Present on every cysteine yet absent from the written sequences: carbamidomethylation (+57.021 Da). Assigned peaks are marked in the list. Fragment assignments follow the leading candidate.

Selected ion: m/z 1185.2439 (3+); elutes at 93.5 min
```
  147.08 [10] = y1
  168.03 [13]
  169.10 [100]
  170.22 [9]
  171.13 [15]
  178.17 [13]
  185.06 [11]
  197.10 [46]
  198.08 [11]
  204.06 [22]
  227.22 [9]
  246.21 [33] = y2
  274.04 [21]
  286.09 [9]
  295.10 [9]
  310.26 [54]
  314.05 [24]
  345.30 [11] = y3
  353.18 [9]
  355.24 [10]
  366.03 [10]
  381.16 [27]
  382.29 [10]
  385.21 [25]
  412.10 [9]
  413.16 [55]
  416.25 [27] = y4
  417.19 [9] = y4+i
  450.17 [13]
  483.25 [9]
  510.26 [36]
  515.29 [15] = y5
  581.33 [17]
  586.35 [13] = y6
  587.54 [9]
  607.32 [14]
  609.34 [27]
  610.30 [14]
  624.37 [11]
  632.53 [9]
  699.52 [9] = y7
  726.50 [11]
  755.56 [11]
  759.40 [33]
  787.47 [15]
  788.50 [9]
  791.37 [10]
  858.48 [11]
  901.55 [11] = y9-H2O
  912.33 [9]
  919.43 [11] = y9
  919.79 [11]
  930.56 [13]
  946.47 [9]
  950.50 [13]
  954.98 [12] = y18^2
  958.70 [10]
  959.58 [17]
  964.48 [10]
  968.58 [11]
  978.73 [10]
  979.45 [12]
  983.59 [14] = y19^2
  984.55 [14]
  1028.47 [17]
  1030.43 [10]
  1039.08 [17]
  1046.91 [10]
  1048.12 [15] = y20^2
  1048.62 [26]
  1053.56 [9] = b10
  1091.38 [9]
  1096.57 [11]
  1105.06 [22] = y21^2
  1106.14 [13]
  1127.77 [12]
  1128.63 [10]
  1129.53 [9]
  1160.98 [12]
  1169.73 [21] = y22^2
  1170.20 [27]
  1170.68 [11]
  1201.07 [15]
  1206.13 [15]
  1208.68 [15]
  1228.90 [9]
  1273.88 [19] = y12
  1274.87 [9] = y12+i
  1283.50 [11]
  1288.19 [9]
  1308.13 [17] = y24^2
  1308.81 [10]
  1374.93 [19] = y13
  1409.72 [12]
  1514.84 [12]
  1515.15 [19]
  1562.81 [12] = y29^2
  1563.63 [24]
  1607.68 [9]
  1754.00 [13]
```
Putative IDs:
  CGLVPVLAENYENEGTGCTDTPEKGYLAVAVVK | 98%
Modified residues: only the fixed ones
Error: -0.5 ppm
Explained intensity: 20%
Bonds covered: 18 of 32
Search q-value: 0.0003

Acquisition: Protease used: trypsin. Fragmentation | HCD. Fragments were measured at unit resolution, so match them within 0.5 m/z.